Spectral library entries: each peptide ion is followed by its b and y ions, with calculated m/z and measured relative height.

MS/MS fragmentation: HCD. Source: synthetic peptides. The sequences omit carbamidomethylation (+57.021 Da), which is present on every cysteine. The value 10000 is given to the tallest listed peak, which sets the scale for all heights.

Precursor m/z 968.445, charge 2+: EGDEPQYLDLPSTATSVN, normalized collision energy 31
133.06 Th / 8232 [y1]
187.07 Th / 153 [b2]
232.13 Th / 6392 [y2]
302.10 Th / 1847 [b3]
319.16 Th / 1414 [y3]
420.21 Th / 2305 [y4]
431.14 Th / 4863 [b4]
491.25 Th / 1393 [y5]
528.19 Th / 676 [b5]
592.29 Th / 726 [y6]
656.25 Th / 3640 [b6]
679.33 Th / 287 [y7]
776.38 Th / 10000 [y8]
819.32 Th / 5200 [b7]
889.46 Th / 1521 [y9]
932.40 Th / 4504 [b8]
1047.43 Th / 4668 [b9]
1160.51 Th / 9634 [b10]
1344.60 Th / 528 [b12]
1516.68 Th / 267 [b14]

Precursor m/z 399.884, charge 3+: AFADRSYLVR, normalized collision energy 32
175.12 Th / 2363 [y1]
219.11 Th / 579 [b2]
274.19 Th / 338 [y2]
290.15 Th / 18 [b3]
387.27 Th / 482 [y3]
397.24 Th / 2761 [y6^2]
454.75 Th / 977 [y7^2]
490.27 Th / 10000 [y8^2]
550.33 Th / 387 [y4]
561.28 Th / 17 [b5]
563.80 Th / 3037 [y9^2]
637.37 Th / 923 [y5]
648.31 Th / 20 [b6]
811.37 Th / 11 [b7]

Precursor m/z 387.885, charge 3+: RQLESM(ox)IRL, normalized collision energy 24
132.10 Th / 1285 [y1]
264.15 Th / 792 [b4^2]
274.66 Th / 621 [y4^2]
285.17 Th / 8428 [b2]
288.20 Th / 2627 [y2]
307.67 Th / 359 [b5^2]
318.18 Th / 1555 [y5^2]
398.25 Th / 10000 [b3]
401.29 Th / 6885 [y3]
515.78 Th / 507 [b8^2]
527.29 Th / 4912 [b4]
548.32 Th / 2930 [y4]
614.33 Th / 1324 [b5]
635.35 Th / 6602 [y5]
761.36 Th / 469 [b6]
764.40 Th / 934 [y6]

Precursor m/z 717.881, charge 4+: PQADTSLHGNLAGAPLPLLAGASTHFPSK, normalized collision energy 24
147.11 Th / 2398 [y1]
226.12 Th / 5191 [b2]
234.14 Th / 881 [y2]
297.16 Th / 927 [b3]
331.20 Th / 3990 [y3]
412.18 Th / 1230 [b4]
425.71 Th / 1636 [b8^2]
454.22 Th / 1331 [b9^2]
466.24 Th / 1133 [y9^2]
478.27 Th / 2219 [y4]
501.75 Th / 1268 [y10^2]
511.24 Th / 2126 [b10^2]
558.30 Th / 2112 [y11^2]
567.78 Th / 4843 [b11^2]
603.30 Th / 4245 [b12^2]
615.32 Th / 776 [y5]
631.81 Th / 1153 [b13^2]
663.36 Th / 5753 [y13^2]
667.33 Th / 7402 [b14^2]
715.85 Th / 1783 [b15^2]
716.37 Th / 2900 [y6]
768.43 Th / 3172 [y15^2]
772.40 Th / 10000 [b16^2]
803.40 Th / 2175 [y7]
819.78 Th / 1336 [y25^3]
832.46 Th / 4957 [y17^2]
846.77 Th / 2957 [b26^3]
867.98 Th / 4007 [y18^2]
874.44 Th / 2370 [y8]
877.47 Th / 5693 [b18^2]
881.80 Th / 6118 [y27^3]
924.49 Th / 2024 [y28^3]
931.46 Th / 7228 [y9]
1002.50 Th / 4286 [y10]
1010.05 Th / 2091 [y21^2]

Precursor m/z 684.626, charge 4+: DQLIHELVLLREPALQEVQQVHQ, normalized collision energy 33
147.08 Th / 1714 [y1]
244.09 Th / 2744 [b2]
256.13 Th / 141 [y4^2]
284.14 Th / 6558 [y2]
320.16 Th / 646 [y5^2]
357.18 Th / 3145 [b3]
368.68 Th / 218 [b6^2]
369.70 Th / 668 [y6^2]
383.20 Th / 2385 [y3]
425.23 Th / 301 [b7^2]
434.22 Th / 52 [y7^2]
470.26 Th / 666 [b4]
474.76 Th / 235 [b8^2]
487.28 Th / 208 [b12^3]
498.25 Th / 240 [y8^2]
511.26 Th / 2133 [y4]
519.63 Th / 93 [b13^3]
531.30 Th / 104 [b9^2]
543.31 Th / 123 [b14^3]
554.79 Th / 63 [y9^2]
607.32 Th / 840 [b5]
639.32 Th / 4072 [y5]
665.90 Th / 772 [b11^2]
666.71 Th / 266 [b17^3]
667.38 Th / 233 [y17^3]
703.36 Th / 166 [y12^2]
730.42 Th / 2268 [b12^2]
736.36 Th / 1118 [b6]
738.39 Th / 2457 [y6]
756.08 Th / 159 [y19^3]
778.94 Th / 802 [b13^2]
781.41 Th / 76 [y13^2]
785.10 Th / 70 [b20^3]
814.46 Th / 10000 [b14^2]
837.95 Th / 211 [y14^2]
849.45 Th / 1598 [b7]
867.43 Th / 2178 [y7]
871.00 Th / 4761 [b15^2]
894.49 Th / 284 [y15^2]
935.03 Th / 1863 [b16^2]
944.03 Th / 123 [y16^2]
948.51 Th / 976 [b8]
995.49 Th / 263 [y8]
999.55 Th / 2487 [b17^2]
1000.57 Th / 1300 [y17^2]
1049.09 Th / 276 [b18^2]
1061.60 Th / 379 [b9]
1174.68 Th / 202 [b10]
1330.78 Th / 72 [b11]

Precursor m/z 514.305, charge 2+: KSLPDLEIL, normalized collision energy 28
132.10 Th / 3860 [y1]
216.13 Th / 70 [b2]
245.19 Th / 2307 [y2]
327.69 Th / 93 [b6^2]
329.22 Th / 771 [b3]
374.23 Th / 113 [y3]
392.22 Th / 575 [b7^2]
448.76 Th / 146 [b8^2]
541.30 Th / 759 [b5]
654.38 Th / 1355 [b6]
699.39 Th / 411 [y6]
783.42 Th / 10000 [b7]
896.51 Th / 4629 [b8]

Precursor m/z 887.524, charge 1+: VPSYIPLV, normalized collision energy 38
118.09 Th / 41 [y1]
197.13 Th / 5215 [b2]
231.17 Th / 2832 [y2]
284.16 Th / 10000 [b3]
328.22 Th / 5278 [y3]
441.31 Th / 522 [y4]
447.22 Th / 8618 [b4]
560.31 Th / 1085 [b5]
657.36 Th / 120 [b6]

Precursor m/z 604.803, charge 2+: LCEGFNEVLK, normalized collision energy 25
147.11 Th / 1011 [y1]
260.20 Th / 953 [y2]
274.12 Th / 7866 [b2]
359.27 Th / 440 [y3]
403.16 Th / 1467 [b3]
460.19 Th / 251 [b4]
468.25 Th / 38 [y8^2]
488.31 Th / 301 [y4]
548.26 Th / 7437 [y9^2]
602.35 Th / 1039 [y5]
607.25 Th / 159 [b5]
721.30 Th / 52 [b6]
749.42 Th / 737 [y6]
806.44 Th / 4893 [y7]
850.34 Th / 148 [b7]
935.48 Th / 10000 [y8]
949.41 Th / 218 [b8]
1062.49 Th / 146 [b9]
1095.51 Th / 1476 [y9]

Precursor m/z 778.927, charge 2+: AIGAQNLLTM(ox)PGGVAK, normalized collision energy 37
147.11 Th / 646 [y1]
185.13 Th / 1907 [b2]
218.15 Th / 1427 [y2]
242.15 Th / 4158 [b3]
313.19 Th / 809 [b4]
317.22 Th / 400 [y3]
374.24 Th / 775 [y4]
431.26 Th / 499 [y5]
441.25 Th / 362 [b5]
528.31 Th / 10000 [y6]
555.29 Th / 360 [b6]
668.37 Th / 354 [b7]
675.35 Th / 955 [y7]
776.40 Th / 1898 [y8]
781.46 Th / 70 [b8]
889.48 Th / 1414 [y9]
1002.57 Th / 523 [y10]
1116.61 Th / 403 [y11]
1244.67 Th / 106 [y12]
1315.70 Th / 38 [y13]
1372.73 Th / 102 [y14]

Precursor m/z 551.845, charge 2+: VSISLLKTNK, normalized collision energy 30
147.11 Th / 786 [y1]
187.11 Th / 3137 [b2]
261.16 Th / 485 [y2]
300.19 Th / 397 [b3]
358.74 Th / 278 [y6^2]
362.20 Th / 1440 [y3]
387.22 Th / 717 [b4]
402.25 Th / 1909 [y7^2]
458.79 Th / 5049 [y8^2]
490.30 Th / 1938 [y4]
500.31 Th / 303 [b5]
502.31 Th / 6196 [y9^2]
603.38 Th / 3391 [y5]
716.47 Th / 2744 [y6]
803.50 Th / 10000 [y7]
842.53 Th / 305 [b8]
916.58 Th / 3376 [y8]
956.58 Th / 364 [b9]
1003.61 Th / 2489 [y9]

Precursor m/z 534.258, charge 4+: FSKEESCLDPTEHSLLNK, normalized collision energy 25
131.08 Th / 393 [y2^2]
147.11 Th / 1003 [y1]
235.11 Th / 1418 [b2]
244.17 Th / 325 [y4^2]
261.16 Th / 428 [y2]
346.86 Th / 305 [y9^3]
354.66 Th / 477 [b6^2]
356.21 Th / 713 [y6^2]
385.20 Th / 352 [y10^3]
420.73 Th / 444 [y7^2]
434.68 Th / 857 [b7^2]
471.26 Th / 388 [y8^2]
476.24 Th / 472 [y12^3]
491.22 Th / 315 [b8^2]
505.25 Th / 343 [y13^3]
519.78 Th / 10000 [y9^2]
548.26 Th / 430 [y14^3]
548.73 Th / 1962 [b9^2]
577.30 Th / 4192 [y10^2]
621.29 Th / 670 [b5]
633.84 Th / 2983 [y11^2]
633.98 Th / 1470 [y16^3]
662.99 Th / 3621 [y17^3]
663.31 Th / 4082 [b17^3]
713.85 Th / 982 [y12^2]
868.35 Th / 1047 [b7]

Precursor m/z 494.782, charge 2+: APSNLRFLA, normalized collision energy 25
169.10 Th / 1238 [b2]
203.14 Th / 278 [y2]
256.13 Th / 303 [b3]
320.18 Th / 59 [b6^2]
350.21 Th / 95 [y3]
367.22 Th / 14 [y6^2]
370.17 Th / 195 [b4]
393.72 Th / 513 [b7^2]
410.74 Th / 182 [y7^2]
450.26 Th / 2769 [b8^2]
459.26 Th / 10000 [y8^2]
483.26 Th / 186 [b5]
506.31 Th / 720 [y4]
619.39 Th / 547 [y5]
639.36 Th / 298 [b6]
733.44 Th / 883 [y6]
786.43 Th / 523 [b7]
820.47 Th / 3708 [y7]
899.51 Th / 159 [b8]
917.52 Th / 491 [y8]